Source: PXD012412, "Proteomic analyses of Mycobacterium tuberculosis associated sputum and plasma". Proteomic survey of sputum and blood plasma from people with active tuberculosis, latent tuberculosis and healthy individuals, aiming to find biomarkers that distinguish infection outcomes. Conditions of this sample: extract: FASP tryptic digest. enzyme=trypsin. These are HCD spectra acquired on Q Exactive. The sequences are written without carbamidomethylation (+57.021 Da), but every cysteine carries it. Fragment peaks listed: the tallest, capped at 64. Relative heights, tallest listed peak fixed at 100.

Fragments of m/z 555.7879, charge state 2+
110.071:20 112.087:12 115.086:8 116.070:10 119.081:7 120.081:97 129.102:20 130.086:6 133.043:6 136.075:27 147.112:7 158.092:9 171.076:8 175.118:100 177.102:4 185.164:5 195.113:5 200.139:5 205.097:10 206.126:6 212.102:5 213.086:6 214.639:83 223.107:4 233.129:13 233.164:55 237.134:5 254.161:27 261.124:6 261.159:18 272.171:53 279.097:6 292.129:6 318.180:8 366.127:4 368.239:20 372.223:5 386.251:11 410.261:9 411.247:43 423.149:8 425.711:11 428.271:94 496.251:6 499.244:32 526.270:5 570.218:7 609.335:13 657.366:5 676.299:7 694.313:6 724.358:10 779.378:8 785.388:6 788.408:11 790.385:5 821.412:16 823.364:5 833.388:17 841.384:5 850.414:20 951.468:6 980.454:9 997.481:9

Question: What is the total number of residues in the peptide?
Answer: Its length is 9 residues.

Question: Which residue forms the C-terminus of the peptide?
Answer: R, arginine.

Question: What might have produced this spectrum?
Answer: IFGSYDPRR
Probability correct: 0.99

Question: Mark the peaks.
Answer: 175.12 = y(1), 120.08 = immonium F, 428.27 = y(3), 233.16 = a(2), 411.25 = y(3)-NH3, 499.24 = y(8)²⁺, 254.16 = internal-PR, 136.08 = immonium Y, 850.41 = y(7), 261.16 = b(2), 833.39 = y(7)-NH3, 112.09 = immonium R-NH3, 425.71 = y(7)²⁺, 205.10 = internal-FG, 980.45 = y(8)-NH3, 997.48 = y(8), 410.26 = y(3)-H2O, 158.09 = y(1)-NH3, 423.15 = internal-GSYD, 318.18 = b(3), 279.10 = internal-YD, 213.09 = internal-DP, 292.13 = internal-FGS, 526.27 = y(4)-NH3, 366.13 = internal-SYD, 177.10 = internal-FG-CO

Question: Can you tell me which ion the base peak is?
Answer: That's y(1) at m/z 175.118, in other words the last residue (R), charge 1+.